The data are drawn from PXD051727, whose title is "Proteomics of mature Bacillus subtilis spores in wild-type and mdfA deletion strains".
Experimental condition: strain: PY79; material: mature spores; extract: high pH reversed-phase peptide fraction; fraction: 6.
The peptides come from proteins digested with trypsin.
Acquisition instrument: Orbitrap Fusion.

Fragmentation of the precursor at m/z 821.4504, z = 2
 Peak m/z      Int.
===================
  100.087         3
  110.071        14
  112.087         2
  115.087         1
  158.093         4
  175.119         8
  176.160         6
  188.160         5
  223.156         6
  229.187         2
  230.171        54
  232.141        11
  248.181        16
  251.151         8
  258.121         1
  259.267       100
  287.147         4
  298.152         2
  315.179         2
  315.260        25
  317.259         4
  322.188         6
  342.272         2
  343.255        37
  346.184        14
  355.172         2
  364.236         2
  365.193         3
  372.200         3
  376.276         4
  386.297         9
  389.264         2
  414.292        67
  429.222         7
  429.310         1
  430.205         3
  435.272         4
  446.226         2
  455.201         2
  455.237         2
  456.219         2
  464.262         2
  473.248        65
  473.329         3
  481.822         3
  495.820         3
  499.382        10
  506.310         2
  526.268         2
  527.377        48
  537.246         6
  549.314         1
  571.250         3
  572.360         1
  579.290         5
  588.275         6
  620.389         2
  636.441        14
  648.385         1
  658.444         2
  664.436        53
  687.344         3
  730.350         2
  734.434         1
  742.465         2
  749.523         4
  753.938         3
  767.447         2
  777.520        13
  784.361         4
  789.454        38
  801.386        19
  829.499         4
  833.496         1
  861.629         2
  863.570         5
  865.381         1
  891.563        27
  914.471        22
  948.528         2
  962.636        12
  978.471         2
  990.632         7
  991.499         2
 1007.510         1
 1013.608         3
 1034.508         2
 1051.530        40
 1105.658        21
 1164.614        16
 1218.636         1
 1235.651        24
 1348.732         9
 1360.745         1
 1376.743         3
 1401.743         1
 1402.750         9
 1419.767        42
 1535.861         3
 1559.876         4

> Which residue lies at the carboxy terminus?
That is arginine (R).

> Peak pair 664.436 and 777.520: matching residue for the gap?
A residue mass of 113.084, that of leucine or isoleucine (L/I), matches the observed gap of 113.084.

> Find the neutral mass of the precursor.
With 1.00728 as the proton mass, (m/z − 1.00728) × 2 = 1640.886 Da.

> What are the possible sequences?
[+229.1629]-LAIHINVDTGM[+15.9949]GR (high, 99%)

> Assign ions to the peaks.
110.071 H immonium; 112.087 R-NH3 immonium; 158.093 y1-NH3; 175.119 y1; 230.171 tag ion; 232.141 y2; 315.179 y3-CH4SO; 315.260 a1; 322.188 internal-AIH; 343.255 b1; 364.236 internal-IHI; 365.193 internal-HIN; 372.200 y4-CH4SO; 386.297 a2; 414.292 b2; 435.272 internal-AIHI; 464.262 internal-HINV; 473.248 y5-CH4SO; 495.820 b7^2; 499.382 a3; 527.377 b3; 537.246 y5; 588.275 y6-CH4SO; 636.441 a4; 664.436 b4; 687.344 y7-CH4SO; 749.523 a5; 777.520 b5; 789.454 precursor-CH4SO^2; 801.386 y8-CH4SO; 863.570 a6; 865.381 y8; 891.563 b6; 914.471 y9-CH4SO; 962.636 a7; 978.471 y9; 990.632 b7; 1051.530 y10-CH4SO; 1105.658 b8; 1164.614 y11-CH4SO; 1235.651 y12-CH4SO

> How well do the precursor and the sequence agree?
From the calculated m/z, 821.4508, an error of -0.5 ppm follows.